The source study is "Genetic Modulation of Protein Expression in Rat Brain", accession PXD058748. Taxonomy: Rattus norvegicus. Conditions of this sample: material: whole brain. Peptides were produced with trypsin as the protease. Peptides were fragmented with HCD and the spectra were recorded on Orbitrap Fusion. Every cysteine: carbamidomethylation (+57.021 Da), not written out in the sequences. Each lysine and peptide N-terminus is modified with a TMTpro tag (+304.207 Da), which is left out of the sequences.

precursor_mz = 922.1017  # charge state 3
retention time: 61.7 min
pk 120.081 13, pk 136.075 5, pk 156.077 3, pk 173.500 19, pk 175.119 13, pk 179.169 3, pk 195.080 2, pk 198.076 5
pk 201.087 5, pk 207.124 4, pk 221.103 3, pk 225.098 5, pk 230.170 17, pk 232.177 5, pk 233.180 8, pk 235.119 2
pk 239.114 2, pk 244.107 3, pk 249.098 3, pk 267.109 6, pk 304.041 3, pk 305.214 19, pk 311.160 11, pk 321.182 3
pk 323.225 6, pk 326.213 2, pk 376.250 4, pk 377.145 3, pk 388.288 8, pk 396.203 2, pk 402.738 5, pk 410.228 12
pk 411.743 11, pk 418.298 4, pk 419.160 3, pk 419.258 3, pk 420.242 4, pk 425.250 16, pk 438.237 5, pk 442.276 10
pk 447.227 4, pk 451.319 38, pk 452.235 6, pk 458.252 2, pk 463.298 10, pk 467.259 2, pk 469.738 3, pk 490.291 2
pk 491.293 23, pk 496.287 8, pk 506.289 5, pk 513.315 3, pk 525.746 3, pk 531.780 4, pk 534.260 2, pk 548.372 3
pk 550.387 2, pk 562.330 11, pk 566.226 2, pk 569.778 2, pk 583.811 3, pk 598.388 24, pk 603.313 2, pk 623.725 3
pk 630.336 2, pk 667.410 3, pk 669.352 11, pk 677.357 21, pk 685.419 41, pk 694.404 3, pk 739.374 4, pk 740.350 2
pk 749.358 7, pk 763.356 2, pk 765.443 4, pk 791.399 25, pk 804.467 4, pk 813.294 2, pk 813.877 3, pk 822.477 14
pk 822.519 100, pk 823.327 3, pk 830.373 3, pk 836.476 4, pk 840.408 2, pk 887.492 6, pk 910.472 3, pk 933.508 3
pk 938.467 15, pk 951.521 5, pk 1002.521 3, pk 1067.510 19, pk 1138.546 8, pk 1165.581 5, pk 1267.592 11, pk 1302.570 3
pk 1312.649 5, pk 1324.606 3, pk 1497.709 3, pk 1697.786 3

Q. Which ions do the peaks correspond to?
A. 451.319 is y1, 598.388 is y2, 685.419 is y3, 822.477 is y4, 411.743 is y4^2, 951.521 is y5, 583.811 is y7^2, 1497.709 is y11, 749.358 is y11^2, 813.877 is y12^2, 1697.786 is y13, 491.293 is b1, 562.330 is b2, 677.357 is b3, 791.399 is b4, 938.467 is b5, 1067.510 is b6, 1138.546 is b7, 1267.592 is b8, 1324.606 is b9, 667.410 is y3-18, 804.467 is y4-18, 402.738 is y4-18^2, 933.508 is y5-18, 467.259 is y5-18^2, 531.780 is y6-17^2, 603.313 is y8-18^2, 740.350 is y11-18^2, 463.298 is a1, 910.472 is a5, 201.087 is int EA, 225.098 is int HS, 239.114 is int EH-28, 249.098 is int EH-18, 267.109 is int EH, 377.145 is int DNF, 120.081 is immonium F, 305.214 is cleaved tag

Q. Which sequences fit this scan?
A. {"WADNFEAEGCGGSQEHSFK": "confident, 99%"}

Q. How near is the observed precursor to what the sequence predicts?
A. m/z calculated: 922.1021. Resulting error: -0.4 ppm.